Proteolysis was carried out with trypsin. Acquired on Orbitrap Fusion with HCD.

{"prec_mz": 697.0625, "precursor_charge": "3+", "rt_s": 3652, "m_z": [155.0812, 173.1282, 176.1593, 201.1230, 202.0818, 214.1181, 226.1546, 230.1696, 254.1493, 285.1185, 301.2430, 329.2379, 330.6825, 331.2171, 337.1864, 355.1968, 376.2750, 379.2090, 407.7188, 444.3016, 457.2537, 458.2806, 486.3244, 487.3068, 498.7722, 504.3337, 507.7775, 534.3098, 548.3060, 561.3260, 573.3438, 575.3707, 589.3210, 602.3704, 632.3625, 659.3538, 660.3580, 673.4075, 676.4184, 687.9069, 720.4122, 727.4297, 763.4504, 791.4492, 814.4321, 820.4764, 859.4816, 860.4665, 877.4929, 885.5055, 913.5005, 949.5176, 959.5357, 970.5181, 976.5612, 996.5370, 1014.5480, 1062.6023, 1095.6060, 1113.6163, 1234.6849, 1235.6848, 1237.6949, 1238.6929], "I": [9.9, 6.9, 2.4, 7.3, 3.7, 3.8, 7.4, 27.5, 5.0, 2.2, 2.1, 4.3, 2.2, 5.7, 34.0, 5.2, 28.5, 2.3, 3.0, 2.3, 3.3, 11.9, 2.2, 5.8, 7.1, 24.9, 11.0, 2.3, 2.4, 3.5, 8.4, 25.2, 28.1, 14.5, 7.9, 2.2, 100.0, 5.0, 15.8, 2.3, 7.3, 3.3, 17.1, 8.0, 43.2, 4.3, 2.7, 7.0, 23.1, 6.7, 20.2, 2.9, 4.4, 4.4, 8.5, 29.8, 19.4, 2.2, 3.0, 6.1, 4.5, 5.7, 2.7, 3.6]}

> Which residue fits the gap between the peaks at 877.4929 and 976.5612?
Gap of 99.0683 observed, consistent with residue mass 99.0684 for valine (V).

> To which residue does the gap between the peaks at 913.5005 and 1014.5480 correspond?
The peaks are 101.0475 apart, matching threonine (T) with residue mass 101.0477.

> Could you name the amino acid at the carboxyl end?
Lysine, symbol K.

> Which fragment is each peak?
660.3580: b4, 814.4321: b6, 996.5370: b8-H2O, 376.2750: y1, 589.3210: b3, 230.1696: whole tag, 575.3707: y3, 504.3337: y2, 877.4929: y6, 913.5005: b7, 1014.5480: b8, 763.4504: y5, 676.4184: y4, 458.2806: b2, 155.0812: int(PG), 976.5612: y7, 632.3625: a4, 201.1230: int(VT), 860.4665: y6-NH3, 173.1282: int(VT-CO), 885.5055: a7, 1113.6163: b9, 487.3068: y2-NH3, 355.1968: int(PGVT), 254.1493: int(PGV), 959.5357: y7-NH3, 329.2379: b1, 214.1181: int(VN), 202.0818: int(NS), 561.3260: a3, 1095.6060: b9-H2O, 859.4816: y6-H2O, 486.3244: y2-H2O, 301.2430: a1

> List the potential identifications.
{"(+229.16)-VEMAPGVTVVNSTAQK(+229.16)": "99%"}